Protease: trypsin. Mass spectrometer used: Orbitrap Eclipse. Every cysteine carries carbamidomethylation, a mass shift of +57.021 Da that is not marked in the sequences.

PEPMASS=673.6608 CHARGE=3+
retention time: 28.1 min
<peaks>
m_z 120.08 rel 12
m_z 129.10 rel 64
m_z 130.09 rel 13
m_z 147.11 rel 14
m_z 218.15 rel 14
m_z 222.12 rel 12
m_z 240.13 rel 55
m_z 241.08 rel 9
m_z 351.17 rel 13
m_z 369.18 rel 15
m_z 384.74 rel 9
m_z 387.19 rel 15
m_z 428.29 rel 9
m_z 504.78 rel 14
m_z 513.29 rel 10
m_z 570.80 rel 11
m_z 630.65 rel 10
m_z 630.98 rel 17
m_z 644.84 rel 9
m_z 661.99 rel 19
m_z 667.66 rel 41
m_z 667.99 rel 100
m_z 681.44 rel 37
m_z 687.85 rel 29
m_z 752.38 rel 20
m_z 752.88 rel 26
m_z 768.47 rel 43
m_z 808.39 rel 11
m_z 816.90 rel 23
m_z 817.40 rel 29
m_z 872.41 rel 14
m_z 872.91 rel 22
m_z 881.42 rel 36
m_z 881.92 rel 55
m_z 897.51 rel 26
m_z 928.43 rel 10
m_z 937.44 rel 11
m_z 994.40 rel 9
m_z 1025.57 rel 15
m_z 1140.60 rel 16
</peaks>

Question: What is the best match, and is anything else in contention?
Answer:
1. EKEEESFDQESPRPIAK (confidence 0.99)

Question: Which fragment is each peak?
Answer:
mz,ion
120.08,F immonium
129.10,y1-H2O
130.09,y1-NH3
147.11,y1
218.15,y2
240.13,b2-H2O
369.18,b3-H2O
384.74,y7²⁺
387.19,b3
428.29,y4
504.78,y9-NH3²⁺
513.29,y9²⁺
570.80,y10²⁺
630.65,y16³⁺
630.98,y16³⁺ isotope
667.66,p-H2O³⁺
667.99,p-NH3³⁺
681.44,y6
687.85,y12²⁺
752.38,y13²⁺
752.88,y13²⁺ isotope
768.47,y7
816.90,y14²⁺
817.40,y14²⁺ isotope
872.41,y15-H2O²⁺
872.91,y15-H2O²⁺ isotope
881.42,y15²⁺
881.92,y15²⁺ isotope
897.51,y8
928.43,b16-NH3²⁺
994.40,b8
1025.57,y9
1140.60,y10